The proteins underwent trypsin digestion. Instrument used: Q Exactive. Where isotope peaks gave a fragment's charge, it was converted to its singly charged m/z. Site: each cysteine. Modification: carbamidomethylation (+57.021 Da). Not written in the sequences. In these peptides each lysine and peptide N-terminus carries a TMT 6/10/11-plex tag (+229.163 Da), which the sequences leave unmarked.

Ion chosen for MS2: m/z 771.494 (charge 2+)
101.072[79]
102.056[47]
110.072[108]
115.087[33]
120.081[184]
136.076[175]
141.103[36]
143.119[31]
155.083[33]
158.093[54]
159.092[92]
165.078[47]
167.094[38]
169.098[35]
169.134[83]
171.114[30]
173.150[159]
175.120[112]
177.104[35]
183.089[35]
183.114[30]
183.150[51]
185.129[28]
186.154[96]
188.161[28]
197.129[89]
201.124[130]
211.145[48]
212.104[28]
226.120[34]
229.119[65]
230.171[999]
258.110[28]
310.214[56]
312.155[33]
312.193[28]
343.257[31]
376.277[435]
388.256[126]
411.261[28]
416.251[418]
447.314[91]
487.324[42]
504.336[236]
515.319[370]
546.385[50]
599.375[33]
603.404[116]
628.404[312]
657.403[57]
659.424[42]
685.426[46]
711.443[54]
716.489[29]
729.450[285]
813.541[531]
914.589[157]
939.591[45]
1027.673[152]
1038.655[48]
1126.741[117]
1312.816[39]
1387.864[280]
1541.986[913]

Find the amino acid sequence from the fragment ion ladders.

A neutral mass of 1540.973 Da follows from the precursor at m/z 771.494 with charge 2+.

The y series is read from the C-terminus and starts from water plus a proton (19.018):
y1 376.277: +357.259 = K(+229.16)
y2 504.336: +128.059 = Q
y3 603.404: +99.068 = V
y4 716.489: +113.085 = L/I
y5 813.541: +97.052 = P
y6 914.589: +101.048 = T
y7 1027.673: +113.084 = L/I
y8 1126.741: +99.068 = V
End of the y ladder to MH+: 415.24 = W with the terminal +229.16

The b series goes from the N-terminus, and its starting value is a proton (1.007):
b1 416.251: +415.244 = W with the terminal +229.16
b2 515.319: +99.068 = V
b3 628.404: +113.085 = L/I
b4 729.450: +101.046 = T
b6 939.591: +210.141 = possibly L/I + P (order not shown)
b7 1038.655: +99.064 = V
How far from the last b ion to MH+ minus water? 485.32 = possibly K(+229.16) + Q (order not shown)

WVLTPLVQK matches; calculated mass 1540.975 Da. These steps cannot tell L from I.

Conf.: secure, 99%
Ion assignments: 376.277 y1, 504.336 y2, 603.404 y3, 716.489 y4, 813.541 y5, 914.589 y6, 1027.673 y7, 1126.741 y8, 416.251 b1, 515.319 b2, 628.404 b3, 729.450 b4, 939.591 b6, 1038.655 b7, 711.443 b4-H2O, 388.256 a1, 487.324 a2, 1541.986 parent, 183.150 internal PL-CO, 211.145 internal PL, 310.214 internal PLV, 312.193 internal LTP, 411.261 internal VLTP, 101.072 imm Q, 159.092 imm W, 230.171 cleaved tag